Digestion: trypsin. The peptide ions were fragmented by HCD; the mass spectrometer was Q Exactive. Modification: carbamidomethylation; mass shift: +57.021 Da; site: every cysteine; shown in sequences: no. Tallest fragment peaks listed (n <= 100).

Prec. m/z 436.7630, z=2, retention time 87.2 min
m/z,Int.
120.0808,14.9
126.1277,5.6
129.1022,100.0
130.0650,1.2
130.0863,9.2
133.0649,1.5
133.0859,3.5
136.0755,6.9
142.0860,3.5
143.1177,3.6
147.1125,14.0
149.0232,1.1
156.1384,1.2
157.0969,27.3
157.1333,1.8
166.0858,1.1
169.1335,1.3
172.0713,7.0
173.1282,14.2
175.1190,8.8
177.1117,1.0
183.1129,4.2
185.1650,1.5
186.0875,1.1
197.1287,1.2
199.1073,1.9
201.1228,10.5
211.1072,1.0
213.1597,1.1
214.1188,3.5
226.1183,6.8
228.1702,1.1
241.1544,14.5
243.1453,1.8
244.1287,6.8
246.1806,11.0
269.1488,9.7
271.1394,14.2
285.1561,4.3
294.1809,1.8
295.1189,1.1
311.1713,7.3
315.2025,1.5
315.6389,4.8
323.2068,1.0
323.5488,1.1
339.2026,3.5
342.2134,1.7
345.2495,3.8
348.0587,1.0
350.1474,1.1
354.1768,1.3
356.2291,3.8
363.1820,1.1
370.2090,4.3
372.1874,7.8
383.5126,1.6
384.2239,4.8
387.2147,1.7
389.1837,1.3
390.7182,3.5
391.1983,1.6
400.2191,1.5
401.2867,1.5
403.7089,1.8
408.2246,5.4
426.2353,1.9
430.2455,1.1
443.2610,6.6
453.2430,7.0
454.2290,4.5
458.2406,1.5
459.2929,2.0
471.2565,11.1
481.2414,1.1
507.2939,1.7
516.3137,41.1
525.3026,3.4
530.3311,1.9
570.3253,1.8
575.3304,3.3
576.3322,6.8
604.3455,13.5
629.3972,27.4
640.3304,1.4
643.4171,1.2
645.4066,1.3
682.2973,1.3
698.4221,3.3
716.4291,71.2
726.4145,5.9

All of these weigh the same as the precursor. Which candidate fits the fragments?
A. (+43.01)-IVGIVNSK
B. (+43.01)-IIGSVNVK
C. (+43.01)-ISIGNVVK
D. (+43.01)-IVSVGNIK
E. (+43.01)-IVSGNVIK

Answer: C
Count of matched b and y ions: 4 for A, 6 for B, 11 for C, 5 for D and 6 for E.

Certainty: 85%
Annotated peaks: 147.1125 = y1 | 246.1806 = y2 | 345.2495 = y3 | 459.2929 = y4 | 516.3137 = y5 | 629.3972 = y6 | 315.2025 = y6^2+ | 716.4291 = y7 | 157.0969 = b1 | 244.1287 = b2 | 726.4145 = b7 | 130.0863 = y1-NH3 | 228.1702 = y2-H2O | 698.4221 = y7-H2O | 226.1183 = b2-H2O | 339.2026 = b3-H2O | 129.1022 = a1 | 172.0713 = internal GN | 173.1282 = internal SI-CO | 183.1129 = internal SI-H2O | 201.1228 = internal SI | 214.1188 = internal NV | 271.1394 = internal GNV | 285.1561 = internal IGN | 370.2090 = internal GNVV | 372.1874 = internal SIGN | 384.2239 = internal IGNV